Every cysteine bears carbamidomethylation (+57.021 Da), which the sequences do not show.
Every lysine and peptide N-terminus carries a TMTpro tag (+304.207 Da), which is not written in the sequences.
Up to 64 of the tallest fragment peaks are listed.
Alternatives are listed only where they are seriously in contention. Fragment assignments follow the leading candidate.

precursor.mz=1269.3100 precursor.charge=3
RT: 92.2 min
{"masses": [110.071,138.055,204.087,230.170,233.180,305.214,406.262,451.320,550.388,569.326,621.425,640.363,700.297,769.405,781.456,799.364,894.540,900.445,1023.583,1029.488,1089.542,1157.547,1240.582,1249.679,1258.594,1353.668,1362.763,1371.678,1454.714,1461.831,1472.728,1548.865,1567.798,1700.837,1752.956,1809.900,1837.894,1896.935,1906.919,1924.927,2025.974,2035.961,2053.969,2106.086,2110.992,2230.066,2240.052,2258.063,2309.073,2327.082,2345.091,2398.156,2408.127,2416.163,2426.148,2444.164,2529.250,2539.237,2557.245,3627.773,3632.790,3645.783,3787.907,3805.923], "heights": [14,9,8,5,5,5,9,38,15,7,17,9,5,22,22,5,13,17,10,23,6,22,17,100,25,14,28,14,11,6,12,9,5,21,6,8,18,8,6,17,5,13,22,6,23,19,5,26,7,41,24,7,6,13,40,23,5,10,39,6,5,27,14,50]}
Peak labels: {"451.320": "y1 +K", "550.388": "y2 +V", "621.425": "y3 +A", "781.456": "y4 +C", "894.540": "y5 +L", "1023.583": "y6 +E", "1249.679": "y8 +PE", "1362.763": "y9 +L", "1461.831": "y10 +V", "1548.865": "y11 +S", "1752.956": "y13 +GF", "2106.086": "y16 +HSE", "406.262": "b1 +T", "569.326": "b2 +Y", "640.363": "b3 +A", "769.405": "b4 +E", "900.445": "b5 +M", "1029.488": "b6 +E", "1157.547": "b7 +Q", "1258.594": "b8 +T", "1371.678": "b9 +I", "1472.728": "b10 +T", "1700.837": "b12 +LD", "1837.894": "b13 +H", "1924.927": "b14 +S", "2053.969": "b15 +E", "2110.992": "b16 +G", "2258.063": "b17 +F", "2345.091": "b18 +S", "2444.164": "b19 +V", "2557.245": "b20 +L", "1240.582": "b8-H2O", "1353.668": "b9-H2O", "1454.714": "b10-H2O", "1567.798": "b11-H2O", "1906.919": "b14-H2O", "2035.961": "b15-H2O", "2240.052": "b17-H2O", "2327.082": "b18-H2O", "2426.148": "b19-H2O", "2539.237": "b20-H2O", "1809.900": "a13", "1896.935": "a14", "2025.974": "a15", "2230.066": "a17", "2416.163": "a19", "2529.250": "a20", "3805.923": "precursor", "700.297": "int(PEELCA)", "110.071": "immonium H", "305.214": "whole tag"}
Peptide call: TYAEMEQTITLDHSEGFSVLPEELCAVK
How sure: 99%
Explained intensity: 90%; Measured neutral mass: 3804.908 Da; Residues the ladder does not order: L11-D12, P21-E22

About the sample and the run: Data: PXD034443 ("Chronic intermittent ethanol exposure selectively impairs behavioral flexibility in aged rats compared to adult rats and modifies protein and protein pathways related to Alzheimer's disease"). Sample: Rattus norvegicus. Experimental condition: material: hippocampus; time: young adult (8 weeks old at start); tmt mix: ethanol gavage and water gavage rats; fraction: 19. The protease used was trypsin. Analysis was carried out on Q Exactive HF.